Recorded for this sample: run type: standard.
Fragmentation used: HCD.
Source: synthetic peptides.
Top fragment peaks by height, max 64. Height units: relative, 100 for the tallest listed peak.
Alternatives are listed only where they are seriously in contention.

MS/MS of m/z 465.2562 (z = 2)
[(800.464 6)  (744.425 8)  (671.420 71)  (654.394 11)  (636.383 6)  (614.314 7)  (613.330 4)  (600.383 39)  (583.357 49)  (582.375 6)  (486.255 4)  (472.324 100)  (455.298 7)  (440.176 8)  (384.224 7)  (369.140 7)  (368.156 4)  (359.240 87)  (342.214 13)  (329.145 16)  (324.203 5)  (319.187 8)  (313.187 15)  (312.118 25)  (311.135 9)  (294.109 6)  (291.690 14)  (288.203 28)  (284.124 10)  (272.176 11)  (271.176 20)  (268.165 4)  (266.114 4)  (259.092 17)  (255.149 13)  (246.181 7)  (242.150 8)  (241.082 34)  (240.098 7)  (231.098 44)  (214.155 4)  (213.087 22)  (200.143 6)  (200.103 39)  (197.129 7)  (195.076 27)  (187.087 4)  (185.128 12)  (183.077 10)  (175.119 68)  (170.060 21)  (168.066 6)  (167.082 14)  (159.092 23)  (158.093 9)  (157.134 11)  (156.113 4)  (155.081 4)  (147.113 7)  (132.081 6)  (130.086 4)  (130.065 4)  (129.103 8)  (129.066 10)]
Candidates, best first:
1) EEAQLAIR, firm, 99%
PTMs: none
Precursor mass error: +0.1 ppm
Precursor neutral mass: 928.498 Da
Order not fixed by the main ion series: none
Peak annotations: 472.324 [y4], 359.240 [y3], 671.420 [y6], 175.119 [y1], 583.357 [y5-NH3], 231.098 [a2], 600.383 [y5], 200.103 [internal AQ], 241.082 [b2-H2O], 288.203 [y2], 312.118 [b3-H2O], 271.176 [y2-NH3], 259.092 [b2], 329.145 [internal EAQ], 313.187 [internal AQL], 342.214 [y3-NH3], 185.128 [internal LA], 654.394 [y6-NH3], 157.134 [internal LA-CO], 158.093 [y1-NH3], 311.135 [internal EAQ-H2O], 440.176 [b4-H2O], 242.150 [internal QL], 455.298 [y4-NH3], 384.224 [internal AQLA], 800.464 [y7], 214.155 [internal QL-CO]